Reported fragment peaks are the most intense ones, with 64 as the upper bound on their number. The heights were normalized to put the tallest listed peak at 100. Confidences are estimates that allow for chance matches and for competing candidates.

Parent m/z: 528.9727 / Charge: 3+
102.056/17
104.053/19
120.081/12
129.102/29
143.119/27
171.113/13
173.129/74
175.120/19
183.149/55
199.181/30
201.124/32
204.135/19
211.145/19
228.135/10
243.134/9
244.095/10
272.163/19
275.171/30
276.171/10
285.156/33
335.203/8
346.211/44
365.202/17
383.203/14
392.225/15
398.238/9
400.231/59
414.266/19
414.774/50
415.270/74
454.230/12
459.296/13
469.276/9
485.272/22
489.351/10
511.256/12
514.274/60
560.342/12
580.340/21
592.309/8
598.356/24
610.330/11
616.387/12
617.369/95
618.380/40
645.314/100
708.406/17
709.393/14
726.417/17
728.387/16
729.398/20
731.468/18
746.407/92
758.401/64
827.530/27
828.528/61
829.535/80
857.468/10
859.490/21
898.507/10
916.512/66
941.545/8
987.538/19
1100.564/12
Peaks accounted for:
102.06 E immonium
129.10 y1-H2O
173.13 a2
201.12 b2
204.14 y2
272.16 b3
275.17 y3
285.16 AVN internal
346.21 y4
398.24 AVNL internal
459.30 y5
485.27 b5
560.34 y6
580.34 b6-H2O
598.36 b6
617.37 y7
708.41 b8-H2O
709.39 b8-NH3
726.42 b8
728.39 y8-H2O
746.41 y8
859.49 y9
898.51 y10-H2O
916.51 y10
987.54 y11
Sequences that fit:
- TVAVNLAGIEGTLAAGK [confident]
Modifications: none
Molecular formula: C69H121N19O23
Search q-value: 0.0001
Protein match: Methyl-coenzyme M reductase subunit beta (mcrB, Q6LWZ9)
Organism: Methanococcus maripaludis

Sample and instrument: The study's record names Nitratidesulfovibrio vulgaris str. Hildenborough and Methanococcus maripaludis S2. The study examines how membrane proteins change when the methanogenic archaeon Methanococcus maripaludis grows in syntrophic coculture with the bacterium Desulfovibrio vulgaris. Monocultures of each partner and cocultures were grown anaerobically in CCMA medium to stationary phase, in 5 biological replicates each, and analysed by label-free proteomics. Sample conditions: treatment: monoculture; material: whole cells; medium: CCMA medium, anaerobic, 37 °C; time: stationary phase. The proteins had been digested by trypsin. Run on Orbitrap Exploris 480, fragmented with HCD.